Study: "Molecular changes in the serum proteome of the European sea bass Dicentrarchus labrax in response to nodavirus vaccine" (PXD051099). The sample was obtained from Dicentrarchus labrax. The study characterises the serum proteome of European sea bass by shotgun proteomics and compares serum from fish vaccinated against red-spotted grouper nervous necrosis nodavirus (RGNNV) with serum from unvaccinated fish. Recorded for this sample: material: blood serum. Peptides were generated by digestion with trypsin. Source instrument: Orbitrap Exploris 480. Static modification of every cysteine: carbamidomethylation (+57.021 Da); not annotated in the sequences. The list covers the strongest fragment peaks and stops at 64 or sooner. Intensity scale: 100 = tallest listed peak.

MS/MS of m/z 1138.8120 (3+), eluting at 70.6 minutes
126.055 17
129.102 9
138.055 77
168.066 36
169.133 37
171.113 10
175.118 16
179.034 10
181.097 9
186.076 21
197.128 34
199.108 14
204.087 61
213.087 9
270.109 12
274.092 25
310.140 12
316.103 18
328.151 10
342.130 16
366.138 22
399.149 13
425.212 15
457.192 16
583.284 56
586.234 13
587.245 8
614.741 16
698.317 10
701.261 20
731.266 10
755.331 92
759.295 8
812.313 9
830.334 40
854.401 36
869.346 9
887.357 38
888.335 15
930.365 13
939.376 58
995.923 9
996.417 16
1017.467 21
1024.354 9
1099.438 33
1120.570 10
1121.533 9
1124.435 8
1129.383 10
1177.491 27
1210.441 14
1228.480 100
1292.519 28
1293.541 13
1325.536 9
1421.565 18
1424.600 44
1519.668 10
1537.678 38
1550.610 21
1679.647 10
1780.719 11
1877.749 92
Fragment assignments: {"175.12": "y1", "425.21": "y3", "583.28": "y5", "698.32": "y6", "755.33": "y7", "854.40": "y8", "1017.47": "y9", "1177.49": "y10", "1292.52": "y11", "1421.57": "y12", "1550.61": "y13", "1679.65": "y14", "1780.72": "y15", "1877.75": "y16", "939.38": "y16++", "995.92": "y17++", "197.13": "b2", "587.25": "b5", "759.30": "b7", "830.33": "b8", "887.36": "b9", "1099.44": "b11", "1228.48": "b12", "1325.54": "b13", "1424.60": "b14", "1537.68": "b15", "930.37": "y16-H2O++", "812.31": "b8-H2O", "869.35": "b9-H2O", "1519.67": "b15-H2O", "169.13": "a2", "171.11": "int(PT-CO)", "181.10": "int(PT-H2O)", "199.11": "int(PT)", "213.09": "int(PD)", "270.11": "int(GPD)", "310.14": "int(PTE-H2O)", "328.15": "int(PTE)", "342.13": "int(PDE)", "399.15": "int(GPDE)", "457.19": "int(PTEE)", "586.23": "int(PTEEE)", "701.26": "int(PTEEED)", "996.42": "y17++ 13C"}
Interpretation: VPTCEN(deam)GAGPDEPVIPTEEEDCYVGDGTSYR
Chance of being right: 90%
Modifications: deamidation on N6
Elemental formula: C142H212N36O58S2
Error: -1.3 ppm
From protein: Plasminogen (plg, A0A8C4EN30)
Residues: 339-369
Taxon: Dicentrarchus labrax
Precursor neutral mass: 3413.414 Da